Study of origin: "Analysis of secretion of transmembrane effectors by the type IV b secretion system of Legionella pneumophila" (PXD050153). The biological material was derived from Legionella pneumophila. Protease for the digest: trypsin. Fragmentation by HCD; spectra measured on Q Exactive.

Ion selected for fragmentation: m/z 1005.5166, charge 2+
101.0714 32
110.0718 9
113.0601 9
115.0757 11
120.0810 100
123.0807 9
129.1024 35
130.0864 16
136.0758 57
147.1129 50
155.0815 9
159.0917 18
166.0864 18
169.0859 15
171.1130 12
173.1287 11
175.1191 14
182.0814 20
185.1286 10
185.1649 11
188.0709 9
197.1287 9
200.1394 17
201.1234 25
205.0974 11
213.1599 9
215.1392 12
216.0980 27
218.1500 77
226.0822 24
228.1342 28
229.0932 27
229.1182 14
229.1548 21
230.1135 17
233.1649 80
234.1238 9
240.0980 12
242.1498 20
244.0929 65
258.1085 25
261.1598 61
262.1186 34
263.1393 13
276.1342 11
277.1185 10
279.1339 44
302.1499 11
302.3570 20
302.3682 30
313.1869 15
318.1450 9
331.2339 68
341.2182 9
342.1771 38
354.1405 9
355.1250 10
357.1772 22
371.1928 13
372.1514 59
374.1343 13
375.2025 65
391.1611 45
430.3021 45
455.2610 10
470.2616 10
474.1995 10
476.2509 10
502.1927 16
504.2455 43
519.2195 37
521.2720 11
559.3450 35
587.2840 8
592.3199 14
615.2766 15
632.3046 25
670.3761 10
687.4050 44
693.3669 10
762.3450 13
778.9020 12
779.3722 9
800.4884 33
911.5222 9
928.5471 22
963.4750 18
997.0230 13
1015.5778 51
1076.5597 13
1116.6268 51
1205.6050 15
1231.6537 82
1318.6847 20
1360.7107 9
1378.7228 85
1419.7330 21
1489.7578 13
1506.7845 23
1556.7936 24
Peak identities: 147.1129 y1 +K, 218.1500 y2 +A, 331.2339 y3 +I, 430.3021 y4 +V, 559.3450 y5 +E, 687.4050 y6 +Q, 800.4884 y7 +I, 928.5471 y8 +Q, 1015.5778 y9 +S, 1116.6268 y10 +T, 1231.6537 y11 +D, 1378.7228 y12 +F, 1506.7845 y13 +Q, 261.1598 b2 +IF, 375.2025 b3 +N, 504.2455 b4 +E, 632.3046 b5 +Q, 779.3722 b6 +F, 129.1024 y1-H2O, 130.0864 y1-NH3, 200.1394 y2-H2O, 201.1234 y2-NH3, 670.3761 y6-NH3, 911.5222 y8-NH3, 1360.7107 y12-H2O, 1489.7578 y13-NH3, 615.2766 b5-NH3, 762.3450 b6-NH3, 233.1649 a2, 476.2509 a4, 185.1286 int. IA, 185.1649 int. VI-CO, 213.1599 int. VI, 216.0980 int. SQ, 226.0822 int. NE-H2O, 229.1182 int. EV, 230.1135 int. EQ-CO, 234.1238 int. FN-CO, 240.0980 int. EQ-H2O, 242.1498 int. QI, 244.0929 int. NE, 258.1085 int. EQ, 262.1186 int. FN, 276.1342 int. QF, 354.1405 int. NEQ-H2O, 357.1772 int. QEV, 371.1928 int. IQE, 372.1514 int. NEQ, 391.1611 int. FNE, 470.2616 int. IQEV, 519.2195 int. FNEQ, 101.0714 imm. Q, 120.0810 imm. F
Peptide call: IFNEQFDTSQIQEVIAK
Confidence: 99%
Lower-ranked matches: none
Chemical formula: C90H140N22O30
Monoisotopic mass: 2009.0106 Da
Error: +4.0 ppm
Intensity explained: 69%
Protein match: LigA, interaptin (lpg0693, Q5ZXN8)
Taxon: Legionella pneumophila